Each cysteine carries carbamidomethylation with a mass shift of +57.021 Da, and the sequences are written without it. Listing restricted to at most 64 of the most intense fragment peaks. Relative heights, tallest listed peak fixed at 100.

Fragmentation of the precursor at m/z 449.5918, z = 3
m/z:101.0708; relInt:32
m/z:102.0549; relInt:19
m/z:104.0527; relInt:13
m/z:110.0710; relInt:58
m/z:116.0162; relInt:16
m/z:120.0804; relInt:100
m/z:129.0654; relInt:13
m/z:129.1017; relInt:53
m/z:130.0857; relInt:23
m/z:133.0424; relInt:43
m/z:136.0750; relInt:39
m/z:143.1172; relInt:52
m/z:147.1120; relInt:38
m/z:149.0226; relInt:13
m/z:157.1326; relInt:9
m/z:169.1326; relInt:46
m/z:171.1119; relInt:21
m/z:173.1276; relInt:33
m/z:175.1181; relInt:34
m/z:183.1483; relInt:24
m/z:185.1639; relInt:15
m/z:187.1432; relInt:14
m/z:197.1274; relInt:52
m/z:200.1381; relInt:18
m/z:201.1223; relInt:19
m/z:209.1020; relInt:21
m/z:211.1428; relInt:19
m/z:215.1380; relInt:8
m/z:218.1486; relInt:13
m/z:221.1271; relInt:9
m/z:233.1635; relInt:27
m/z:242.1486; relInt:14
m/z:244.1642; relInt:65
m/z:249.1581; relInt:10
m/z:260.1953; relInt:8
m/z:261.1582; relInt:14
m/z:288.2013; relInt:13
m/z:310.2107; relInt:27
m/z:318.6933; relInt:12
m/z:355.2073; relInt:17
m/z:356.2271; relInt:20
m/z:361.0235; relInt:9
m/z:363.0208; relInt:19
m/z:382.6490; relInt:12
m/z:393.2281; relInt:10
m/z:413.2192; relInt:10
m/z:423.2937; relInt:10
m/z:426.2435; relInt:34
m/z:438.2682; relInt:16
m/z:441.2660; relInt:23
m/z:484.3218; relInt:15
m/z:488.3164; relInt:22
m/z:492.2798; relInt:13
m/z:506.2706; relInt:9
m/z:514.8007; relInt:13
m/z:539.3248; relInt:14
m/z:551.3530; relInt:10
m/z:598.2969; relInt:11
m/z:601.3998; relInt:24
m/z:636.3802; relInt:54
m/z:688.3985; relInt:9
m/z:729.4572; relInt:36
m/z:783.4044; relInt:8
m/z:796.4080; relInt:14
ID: LPVIQCPLAHAK
Posterior probability: 99%
Formula: C61H103N17O15S | Error: -0.3 ppm | Matched intensity: 38% | Bond coverage: 10 of 11 | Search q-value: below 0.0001
Peak assignments: 101.0708 -> imm(Q), 110.0710 -> imm(H), 129.1017 -> y1-H2O, 130.0857 -> y1-NH3, 133.0424 -> imm(C(cam)), 147.1120 -> y1, 183.1483 -> a2, 200.1381 -> y2-H2O, 201.1223 -> y2-NH3, 211.1428 -> b2, 218.1486 -> y2, 310.2107 -> b3, 318.6933 -> y6++, 355.2073 -> y3, 423.2937 -> b4, 426.2435 -> y4, 438.2682 -> int(PVIQ), 539.3248 -> y5, 551.3530 -> b5, 598.2969 -> int(PVIQC), 636.3802 -> y6, 796.4080 -> y7

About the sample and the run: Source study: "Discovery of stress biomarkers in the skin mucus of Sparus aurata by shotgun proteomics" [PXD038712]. The sample material stems from Sparus aurata. Sample conditions: material: skin mucus; treatment: hypoxia. Protein cleavage by trypsin. Instrument | Q Exactive.